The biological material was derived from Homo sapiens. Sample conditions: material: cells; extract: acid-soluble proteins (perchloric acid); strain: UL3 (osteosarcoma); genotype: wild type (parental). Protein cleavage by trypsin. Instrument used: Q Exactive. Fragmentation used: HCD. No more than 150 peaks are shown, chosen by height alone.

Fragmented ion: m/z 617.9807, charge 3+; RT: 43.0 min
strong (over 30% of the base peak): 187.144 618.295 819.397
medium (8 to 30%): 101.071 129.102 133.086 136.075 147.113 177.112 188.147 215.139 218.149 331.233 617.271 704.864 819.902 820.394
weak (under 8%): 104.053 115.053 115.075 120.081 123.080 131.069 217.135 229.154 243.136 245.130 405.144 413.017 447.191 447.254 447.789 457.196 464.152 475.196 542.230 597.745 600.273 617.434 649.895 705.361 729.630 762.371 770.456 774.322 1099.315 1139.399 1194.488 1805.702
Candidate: TLNDMRQEYEQLIAK - 0.90
Molecular formula: C79H130N22O27S; Monoisotopic mass: 1850.9196 Da; Intensity explained: 61%; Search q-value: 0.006; Protein: Keratin, type I cytoskeletal 9 (KRT9, P35527); Organism: Homo sapiens; Measured neutral mass: 1850.920 Da; Stretches of unproven order: T1-L2, M5-L12
Fragment matches: 101.071 -> imm(Q); 104.053 -> imm(M); 129.102 -> y1-H2O; 136.075 -> imm(Y); 147.113 -> y1; 187.144 -> a2; 188.147 -> a2 13C; 215.139 -> b2; 218.149 -> y2; 331.233 -> y3; 704.864 -> y11^2+; 705.361 -> y11^2+ 13C; 762.371 -> y12^2+; 819.397 -> y13^2+; 819.902 -> y13^2+ 13C